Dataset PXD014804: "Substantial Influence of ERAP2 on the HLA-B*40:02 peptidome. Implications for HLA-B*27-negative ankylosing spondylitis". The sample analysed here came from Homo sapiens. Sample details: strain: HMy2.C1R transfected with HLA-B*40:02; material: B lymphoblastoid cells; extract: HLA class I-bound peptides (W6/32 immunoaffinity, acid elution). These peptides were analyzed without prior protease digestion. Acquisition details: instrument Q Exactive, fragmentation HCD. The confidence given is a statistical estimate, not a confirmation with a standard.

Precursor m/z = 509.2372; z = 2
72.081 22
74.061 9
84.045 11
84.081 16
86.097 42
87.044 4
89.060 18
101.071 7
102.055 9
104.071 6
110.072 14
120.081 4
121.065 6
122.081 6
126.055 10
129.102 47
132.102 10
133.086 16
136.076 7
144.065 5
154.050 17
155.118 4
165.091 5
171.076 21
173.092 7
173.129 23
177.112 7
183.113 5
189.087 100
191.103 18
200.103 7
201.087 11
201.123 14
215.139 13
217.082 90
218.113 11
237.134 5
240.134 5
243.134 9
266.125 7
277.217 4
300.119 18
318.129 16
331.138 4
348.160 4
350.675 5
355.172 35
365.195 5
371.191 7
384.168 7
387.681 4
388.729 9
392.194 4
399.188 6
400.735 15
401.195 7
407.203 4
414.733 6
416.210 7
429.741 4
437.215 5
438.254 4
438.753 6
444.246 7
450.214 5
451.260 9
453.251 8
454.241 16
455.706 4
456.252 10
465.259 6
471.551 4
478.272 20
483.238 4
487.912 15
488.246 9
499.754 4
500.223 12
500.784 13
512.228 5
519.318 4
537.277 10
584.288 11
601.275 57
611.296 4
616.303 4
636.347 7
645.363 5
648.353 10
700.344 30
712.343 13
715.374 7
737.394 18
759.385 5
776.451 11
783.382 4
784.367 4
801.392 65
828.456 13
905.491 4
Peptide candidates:
* SETVM(ox)VHQA, 99%
Modified residues: oxidation on M5
Elemental formula: C41H68N12O16S
Calculated mass: 1016.4597 Da
Mass error: +0.1 ppm
Protein: Sushi domain-containing protein 6 (SUSD6, Q92537)
Organism: Homo sapiens
Residues whose order the peaks leave open: S1-E2, Q8-A9
Annotated peaks:
189.087 → a2
217.082 → b2
801.392 → y7
601.275 → y5
355.172 → y3
700.344 → y6
173.129 → internal-TV-CO
72.081 → immonium V
300.119 → b3-H2O
737.394 → y7-CH4SO
318.129 → b3
454.241 → y4
201.123 → internal-TV
110.072 → immonium H
201.087 → y2-NH3
84.045 → immonium E-H2O
218.113 → y2
537.277 → y5-CH4SO
74.061 → immonium T
102.055 → immonium E
101.071 → immonium Q
200.103 → y2-H2O
401.195 → y7^2
266.125 → internal-HQ
636.347 → y6-CH4SO
384.168 → internal-M(ox)VH
399.188 → b4-H2O
183.113 → internal-TV-H2O
350.675 → y6^2
237.134 → internal-VH
512.228 → internal-M(ox)VHQ
437.215 → y4-NH3
365.195 → internal-VHQ
392.194 → y7-H2O^2
783.382 → y7-H2O
784.367 → y7-NH3
348.160 → internal-TVM(ox)
483.238 → internal-VM(ox)VH
455.706 → b8-H2O^2